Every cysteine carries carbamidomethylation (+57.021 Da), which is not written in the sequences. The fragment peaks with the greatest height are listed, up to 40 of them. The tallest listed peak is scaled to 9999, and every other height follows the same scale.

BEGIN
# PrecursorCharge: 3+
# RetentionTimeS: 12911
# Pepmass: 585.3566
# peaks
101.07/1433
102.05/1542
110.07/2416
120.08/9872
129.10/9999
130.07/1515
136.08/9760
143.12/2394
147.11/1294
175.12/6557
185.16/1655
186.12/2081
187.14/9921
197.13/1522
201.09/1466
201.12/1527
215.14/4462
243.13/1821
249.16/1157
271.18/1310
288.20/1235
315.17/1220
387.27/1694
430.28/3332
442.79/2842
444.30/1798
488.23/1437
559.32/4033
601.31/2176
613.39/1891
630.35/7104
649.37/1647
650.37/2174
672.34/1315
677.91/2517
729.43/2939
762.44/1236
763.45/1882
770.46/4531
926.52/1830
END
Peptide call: TIGKEIIDLVLDRIR
Match confidence: almost certain
Other candidates: none found
Modifications: none
Precursor error: +1.0 ppm
Matched intensity: 34%
Measured neutral mass: 1753.048 Da
Fragment ions: 102.05 (immonium E); 175.12 (y1); 187.14 (a2); 197.13 (b2-H2O); 215.14 (b2); 271.18 (y2-NH3); 288.20 (y2); 315.17 (int. GKE); 442.79 (y7²⁺); 444.30 (y3); 613.39 (y10²⁺); 677.91 (y11²⁺); 770.46 (y13²⁺)

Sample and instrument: This sample is of Homo sapiens origin. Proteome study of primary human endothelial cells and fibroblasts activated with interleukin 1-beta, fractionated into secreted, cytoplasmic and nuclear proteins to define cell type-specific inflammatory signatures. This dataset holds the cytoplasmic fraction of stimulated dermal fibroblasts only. Experimental condition: material: primary fibroblasts; treatment: interleukin 1-beta; extract: cytoplasmic fraction; method: Q Exactive, data-dependent, label-free. Fragmentation method: HCD.